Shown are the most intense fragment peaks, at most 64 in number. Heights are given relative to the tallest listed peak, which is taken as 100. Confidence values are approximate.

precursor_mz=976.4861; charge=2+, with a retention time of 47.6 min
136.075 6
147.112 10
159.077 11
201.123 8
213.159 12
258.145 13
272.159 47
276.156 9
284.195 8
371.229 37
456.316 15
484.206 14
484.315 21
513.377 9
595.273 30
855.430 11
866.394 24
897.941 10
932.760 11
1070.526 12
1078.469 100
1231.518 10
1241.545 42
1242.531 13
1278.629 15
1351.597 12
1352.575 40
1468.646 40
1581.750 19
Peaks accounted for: 147.112 y(1); 276.156 y(2); 595.273 y(5); 866.394 y(8); 1078.469 y(10); 1241.545 y(11); 1468.646 y(13); 1581.750 y(14); 159.077 b(2); 272.159 b(3); 371.229 b(4); 484.315 b(5); 258.145 y(2)-H2O; 1351.597 y(12)-H2O; 1352.575 y(12)-NH3; 456.316 a(5); 213.159 IV internal; 484.206 PDGVD internal; 136.075 imm(Y)
Peptide: TGIVLVQYPDGVDFGDEK
P(correct): 0.99
Modifications: none
Formula: C88H134N20O30
Monoisotopic mass: 1950.9575 Da
Share of listed intensity explained: 82%
Cleavages seen: 10 of 17
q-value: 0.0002
Protein match: Mannitol-specific phosphotransferase enzyme IIA component (mtlA, B0MBD8)

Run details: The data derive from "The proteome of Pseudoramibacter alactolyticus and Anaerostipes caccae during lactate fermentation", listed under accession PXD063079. The study's record names Anaerostipes caccae and Pseudoramibacter alactolyticus. Proteomics of the chain-elongating bacteria Pseudoramibacter alactolyticus and Anaerostipes caccae grown on lactate with added acetate. For P. alactolyticus, the effect of leaving out acetate on the soluble proteome was also tested by comparing cultures grown on lactate with and without acetate. The sample: material: cells; time: mid-exponential phase. Enzyme used for proteolysis: trypsin. Mass spectrometer Q Exactive, fragmentation HCD.